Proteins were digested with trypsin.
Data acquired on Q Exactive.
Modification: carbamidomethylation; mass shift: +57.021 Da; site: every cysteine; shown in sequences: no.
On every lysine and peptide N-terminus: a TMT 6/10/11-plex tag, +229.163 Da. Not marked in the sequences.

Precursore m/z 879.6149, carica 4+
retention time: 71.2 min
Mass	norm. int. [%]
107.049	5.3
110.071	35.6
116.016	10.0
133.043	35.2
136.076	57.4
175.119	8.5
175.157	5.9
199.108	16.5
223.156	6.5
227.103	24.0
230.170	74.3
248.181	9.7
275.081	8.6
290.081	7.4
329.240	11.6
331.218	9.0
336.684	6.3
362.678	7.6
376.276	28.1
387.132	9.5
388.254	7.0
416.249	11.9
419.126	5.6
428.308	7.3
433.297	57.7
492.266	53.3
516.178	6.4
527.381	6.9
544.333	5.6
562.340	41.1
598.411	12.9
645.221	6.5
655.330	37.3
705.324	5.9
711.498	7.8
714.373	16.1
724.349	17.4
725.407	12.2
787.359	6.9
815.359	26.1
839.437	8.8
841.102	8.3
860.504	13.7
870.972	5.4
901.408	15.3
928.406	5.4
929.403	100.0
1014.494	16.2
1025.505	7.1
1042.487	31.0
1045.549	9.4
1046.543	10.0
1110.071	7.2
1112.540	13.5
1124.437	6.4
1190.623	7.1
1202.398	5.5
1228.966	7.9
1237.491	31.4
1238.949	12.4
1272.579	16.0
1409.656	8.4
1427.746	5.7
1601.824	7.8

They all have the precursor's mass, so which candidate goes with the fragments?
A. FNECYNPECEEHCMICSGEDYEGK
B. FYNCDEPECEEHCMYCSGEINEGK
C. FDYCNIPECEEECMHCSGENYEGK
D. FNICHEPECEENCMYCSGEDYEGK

C

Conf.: near certain
Fragment ions: 929.403 b5 | 230.170 whole tag | 433.297 y2 | 136.076 immonium Y | 492.266 b2 | 562.340 y3 | 655.330 b3 | 110.071 immonium H | 133.043 immonium C(cam) | 1237.491 y18(2+) | 1042.487 b6 | 376.276 y1 | 815.359 b4 | 227.103 internal PE | 199.108 internal PE-CO | 1014.494 a6 | 1272.579 y9 | 901.408 a5 | 1112.540 y8 | 725.407 y4 | 387.132 internal PEC | 839.437 y5 | 275.081 internal CN | 1228.966 y18-NH3(2+) | 290.081 internal EC | 1025.505 y7 | 645.221 internal PECEE | 1124.437 y16(2+) | 516.178 internal PECE | 705.324 y10(2+) | 419.126 internal ECE | 544.333 y3-H2O